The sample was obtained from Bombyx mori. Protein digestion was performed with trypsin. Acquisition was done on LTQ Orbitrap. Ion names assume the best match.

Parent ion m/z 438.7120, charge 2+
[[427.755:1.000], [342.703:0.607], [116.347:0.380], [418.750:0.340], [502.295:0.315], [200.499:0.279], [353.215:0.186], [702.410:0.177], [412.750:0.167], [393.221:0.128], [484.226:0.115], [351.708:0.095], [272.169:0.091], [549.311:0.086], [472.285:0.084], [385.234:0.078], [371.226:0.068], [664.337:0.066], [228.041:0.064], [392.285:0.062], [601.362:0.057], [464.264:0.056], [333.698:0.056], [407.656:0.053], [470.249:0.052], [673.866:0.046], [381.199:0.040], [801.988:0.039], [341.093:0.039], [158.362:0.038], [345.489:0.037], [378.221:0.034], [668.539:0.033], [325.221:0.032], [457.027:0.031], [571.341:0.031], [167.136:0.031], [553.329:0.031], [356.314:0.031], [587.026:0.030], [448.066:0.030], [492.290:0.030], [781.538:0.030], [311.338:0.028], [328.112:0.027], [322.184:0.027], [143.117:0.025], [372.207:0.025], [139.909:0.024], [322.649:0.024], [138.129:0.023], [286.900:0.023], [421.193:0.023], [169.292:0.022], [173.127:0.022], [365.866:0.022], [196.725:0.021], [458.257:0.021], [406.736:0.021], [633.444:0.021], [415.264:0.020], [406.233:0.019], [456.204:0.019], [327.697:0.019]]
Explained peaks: y2 (322.184); y3 (393.221); y4 (492.290); y5 (549.311); y6 (664.337); y7^2 (381.199); b3 (328.112)
Peptide: N[Deamidated]PDGVAFR (confidence 90%)
Modifications: deamidation on N1
Calculated monoisotopic mass: 875.4137 Da
Error: -4.9 ppm
Explained intensity: 7%
Cleavages seen: 6 of 7
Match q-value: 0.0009
From protein: Phenoloxidase-activating factor 2 (SPH1, Q8I9N4)
Position in protein: 145-152
Measured neutral mass: 875.409 Da